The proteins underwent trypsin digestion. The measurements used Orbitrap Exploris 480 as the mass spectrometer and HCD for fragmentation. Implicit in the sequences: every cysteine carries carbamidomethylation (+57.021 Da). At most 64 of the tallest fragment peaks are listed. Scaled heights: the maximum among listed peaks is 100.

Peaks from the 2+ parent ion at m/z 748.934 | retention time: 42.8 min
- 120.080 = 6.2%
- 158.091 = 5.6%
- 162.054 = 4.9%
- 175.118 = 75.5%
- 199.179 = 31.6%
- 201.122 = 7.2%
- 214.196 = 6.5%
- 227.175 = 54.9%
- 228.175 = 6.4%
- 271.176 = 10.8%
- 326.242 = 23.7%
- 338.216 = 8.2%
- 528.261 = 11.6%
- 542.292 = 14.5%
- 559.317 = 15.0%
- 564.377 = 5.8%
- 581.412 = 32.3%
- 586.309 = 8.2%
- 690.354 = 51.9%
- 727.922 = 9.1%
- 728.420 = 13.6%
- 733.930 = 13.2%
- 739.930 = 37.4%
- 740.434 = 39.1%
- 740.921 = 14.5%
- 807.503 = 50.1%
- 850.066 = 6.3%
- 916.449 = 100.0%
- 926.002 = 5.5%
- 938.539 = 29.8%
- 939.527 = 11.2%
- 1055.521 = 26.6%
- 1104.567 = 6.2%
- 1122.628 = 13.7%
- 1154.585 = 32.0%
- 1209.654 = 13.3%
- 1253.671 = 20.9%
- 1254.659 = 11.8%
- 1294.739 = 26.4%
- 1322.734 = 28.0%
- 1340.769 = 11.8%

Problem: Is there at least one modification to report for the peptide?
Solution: Negative.

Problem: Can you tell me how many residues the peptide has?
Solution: Residue count: 13.

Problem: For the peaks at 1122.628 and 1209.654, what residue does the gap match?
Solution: The step is 87.026; serine (S) has residue mass 87.032 and matches it.

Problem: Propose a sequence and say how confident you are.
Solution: LLVVRPEMPSSLR - confident, 99%

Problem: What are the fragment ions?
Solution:
y1+ 175.118
y5+ 559.317
y6+ 690.354
y8+ 916.449
y10++ 586.309
b2+ 227.175
b3+ 326.242
b5+ 581.412
b7+ 807.503
b8+ 938.539
b10+ 1122.628
b11+ 1209.654
b12+ 1322.734
y1-NH3+ 158.091
y2-NH3+ 271.176
y5-NH3+ 542.292
y9-NH3+ 1055.521
y9-NH3++ 528.261
y10-NH3+ 1154.585
y11-NH3+ 1253.671
b5-NH3+ 564.377
a2+ 199.179
a12+ 1294.739
precursor-H2O++ 739.930
internal SL 201.122
precursor-H2O++ isotope 740.434

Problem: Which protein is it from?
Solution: Vitellogenin-1 (vit-1, P55155), residues 1133 to 1145; the same sequence is also encoded elsewhere (other genes: 1).